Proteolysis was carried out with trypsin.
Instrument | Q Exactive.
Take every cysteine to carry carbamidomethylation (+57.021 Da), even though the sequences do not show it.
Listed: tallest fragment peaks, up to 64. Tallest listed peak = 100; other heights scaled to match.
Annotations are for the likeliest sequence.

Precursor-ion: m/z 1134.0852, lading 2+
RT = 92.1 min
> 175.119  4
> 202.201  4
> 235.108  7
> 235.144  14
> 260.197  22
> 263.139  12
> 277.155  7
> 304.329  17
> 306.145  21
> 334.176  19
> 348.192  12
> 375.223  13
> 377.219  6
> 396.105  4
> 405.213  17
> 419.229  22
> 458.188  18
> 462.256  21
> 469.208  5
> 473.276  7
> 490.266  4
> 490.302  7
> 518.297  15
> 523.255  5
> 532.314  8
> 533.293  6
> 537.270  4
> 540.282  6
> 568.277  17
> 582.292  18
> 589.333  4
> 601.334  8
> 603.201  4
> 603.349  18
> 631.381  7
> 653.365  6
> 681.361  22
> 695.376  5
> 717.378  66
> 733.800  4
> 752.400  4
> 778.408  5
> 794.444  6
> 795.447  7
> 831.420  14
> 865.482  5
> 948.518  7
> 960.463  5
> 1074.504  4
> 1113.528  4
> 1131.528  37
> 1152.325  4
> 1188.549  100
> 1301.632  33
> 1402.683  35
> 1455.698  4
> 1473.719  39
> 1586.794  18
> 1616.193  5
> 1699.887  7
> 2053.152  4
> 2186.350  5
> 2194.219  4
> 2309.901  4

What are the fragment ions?
- y2, 260.197
- y3, 375.223
- y4, 462.256
- y5, 533.293
- y7, 717.378
- y8, 831.420
- y9, 960.463
- y10, 1074.504
- y11, 1131.528
- y12, 1188.549
- y13, 1301.632
- y14, 1402.683
- y15, 1473.719
- y16, 1586.794
- y17, 1699.887
- b2, 263.139
- b3, 334.176
- b4, 405.213
- b5, 568.277
- b6, 681.361
- b7, 794.444
- b8, 865.482
- y15-H2O, 1455.698
- b9-H2O, 948.518
- a2, 235.144
- a4, 377.219
- a5, 540.282
- a6, 653.365
- AY internal, 235.108
- YL internal, 277.155
- AAY internal, 306.145
- AYL internal, 348.192
- AAYL internal, 419.229
- PSASD internal, 458.188

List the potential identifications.
YVAAYLLATLGGNENPSASDIK
Assignment confidence: almost certain, 99%
Competing matches: none in contention

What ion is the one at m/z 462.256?
m/z: 462.256 | Ion: y4 | Description: the last 4 residues (SDIK), charge 1+

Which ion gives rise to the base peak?
For m/z 1188.549, the assignment is y12: the last 12 residues (GGNENPSASDIK), charge 1+.

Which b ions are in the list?
b2, b3, b4, b5, b6, b7 and b8.

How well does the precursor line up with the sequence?
The error is +3.4 ppm relative to the theoretical m/z of 1134.0813.